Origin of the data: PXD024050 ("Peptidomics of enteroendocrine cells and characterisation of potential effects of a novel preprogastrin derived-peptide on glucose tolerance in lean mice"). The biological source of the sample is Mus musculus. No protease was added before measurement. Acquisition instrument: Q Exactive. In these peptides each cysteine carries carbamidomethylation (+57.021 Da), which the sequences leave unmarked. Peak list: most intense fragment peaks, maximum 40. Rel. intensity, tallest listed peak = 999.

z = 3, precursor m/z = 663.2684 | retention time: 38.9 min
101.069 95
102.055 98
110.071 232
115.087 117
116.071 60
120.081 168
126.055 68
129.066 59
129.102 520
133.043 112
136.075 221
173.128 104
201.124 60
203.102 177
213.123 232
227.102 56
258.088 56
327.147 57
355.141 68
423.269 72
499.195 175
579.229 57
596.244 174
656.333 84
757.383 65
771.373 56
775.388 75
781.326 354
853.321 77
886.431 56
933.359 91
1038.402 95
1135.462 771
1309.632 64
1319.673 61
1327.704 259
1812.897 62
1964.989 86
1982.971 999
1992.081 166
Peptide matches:
* CSGPPPPCPPCPPSCHPS (0.90)
Modifications: only the fixed ones | Calculated monoisotopic mass: 1986.7845 Da | Precursor error: -0.6 ppm | Share of listed intensity explained: 35% | Bonds covered: 6 of 17 | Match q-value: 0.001 | Observed mass: 1986.783 Da | Residues whose order the peaks leave open: C1-P5, P7-C8, P10-C11, P12-H16, P17-S18
Peak annotations:
| m/z | ion |
|---|---|
| 110.071 | immonium H |
| 133.043 | a_1 |
| 203.102 | y_2 |
| 355.141 | internal-PPC |
| 499.195 | b_5 |
| 579.229 | internal-PPSCH |
| 596.244 | b_6 |
| 781.326 | y_7 |
| 853.321 | b_8 |
| 1038.402 | y_9 |
| 1135.462 | y_10 |